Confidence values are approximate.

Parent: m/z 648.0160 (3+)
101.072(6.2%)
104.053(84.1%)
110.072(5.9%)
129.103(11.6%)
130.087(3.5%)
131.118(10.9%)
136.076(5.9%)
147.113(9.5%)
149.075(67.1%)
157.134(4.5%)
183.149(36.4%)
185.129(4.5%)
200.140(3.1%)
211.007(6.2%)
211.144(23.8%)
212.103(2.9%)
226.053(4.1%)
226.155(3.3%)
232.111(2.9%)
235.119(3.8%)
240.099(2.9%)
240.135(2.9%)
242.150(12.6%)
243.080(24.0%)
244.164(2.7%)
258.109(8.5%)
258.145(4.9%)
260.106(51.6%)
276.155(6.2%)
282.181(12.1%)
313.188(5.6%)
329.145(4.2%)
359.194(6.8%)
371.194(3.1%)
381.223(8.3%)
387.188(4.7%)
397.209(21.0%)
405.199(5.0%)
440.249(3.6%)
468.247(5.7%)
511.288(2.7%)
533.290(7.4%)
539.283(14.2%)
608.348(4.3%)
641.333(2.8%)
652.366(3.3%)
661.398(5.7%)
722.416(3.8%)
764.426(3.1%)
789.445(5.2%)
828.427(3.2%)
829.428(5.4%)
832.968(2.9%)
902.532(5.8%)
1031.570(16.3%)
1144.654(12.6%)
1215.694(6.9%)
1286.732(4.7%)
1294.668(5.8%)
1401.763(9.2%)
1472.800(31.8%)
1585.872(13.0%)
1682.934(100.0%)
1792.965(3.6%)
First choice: MQPLADAAIELQKKEEK (confidence 99%)
Modified residues: none; Molecular formula: C84H144N22O28S; Calculated monoisotopic mass: 1941.0241 Da; Precursor mass error: +1.1 ppm; Intensity explained: 77%; Cleavages seen: 15 of 16; Taxon: Bacillus subtilis; Neutral mass: 1941.026 Da; Residues whose order the peaks leave open: M1-Q2
Peak labels:
101.072(6.2%) imm(Q)
104.053(84.1%) imm(M)
110.072(5.9%) ?
129.103(11.6%) y1-H2O
130.087(3.5%) y1-NH3
131.118(10.9%) ?
136.076(5.9%) ?
147.113(9.5%) y1
149.075(67.1%) ?
157.134(4.5%) int(LA-CO)
183.149(36.4%) int(PL-CO)
185.129(4.5%) int(LA)
200.140(3.1%) ?
211.007(6.2%) ?
211.144(23.8%) int(PL)
212.103(2.9%) ?
226.053(4.1%) ?
226.155(3.3%) ?
232.111(2.9%) a2
235.119(3.8%) ?
240.099(2.9%) ?
240.135(2.9%) ?
242.150(12.6%) int(LQ)
243.080(24.0%) b2-NH3
244.164(2.7%) ?
258.109(8.5%) int(ADA)
258.145(4.9%) y2-H2O
260.106(51.6%) b2
276.155(6.2%) y2
282.181(12.1%) int(PLA)
313.188(5.6%) ?
329.145(4.2%) int(ADAA)
359.194(6.8%) ?
371.194(3.1%) int(ELQ)
381.223(8.3%) ?
387.188(4.7%) y3-H2O
397.209(21.0%) int(PLAD)
405.199(5.0%) y3
440.249(3.6%) ?
468.247(5.7%) int(PLADA)
511.288(2.7%) ?
533.290(7.4%) y4
539.283(14.2%) int(PLADAA)
608.348(4.3%) y10++
641.333(2.8%) ?
652.366(3.3%) ?
661.398(5.7%) y5
722.416(3.8%) ?
764.426(3.1%) ?
789.445(5.2%) y6
828.427(3.2%) ?
829.428(5.4%) ?
832.968(2.9%) y15-H2O++
902.532(5.8%) y7
1031.570(16.3%) y8
1144.654(12.6%) y9
1215.694(6.9%) y10
1286.732(4.7%) y11
1294.668(5.8%) ?
1401.763(9.2%) y12
1472.800(31.8%) y13
1585.872(13.0%) y14
1682.934(100.0%) y15
1792.965(3.6%) y16-H2O

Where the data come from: Derived from Bacillus subtilis subsp. subtilis str. 168. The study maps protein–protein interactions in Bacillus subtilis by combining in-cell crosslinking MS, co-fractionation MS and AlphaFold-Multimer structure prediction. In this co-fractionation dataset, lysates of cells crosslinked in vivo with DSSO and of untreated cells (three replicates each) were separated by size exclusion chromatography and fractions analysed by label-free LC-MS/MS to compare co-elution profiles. Conditions of this sample: strain: 168. Digestion protease: trypsin. MS instrument: Q Exactive.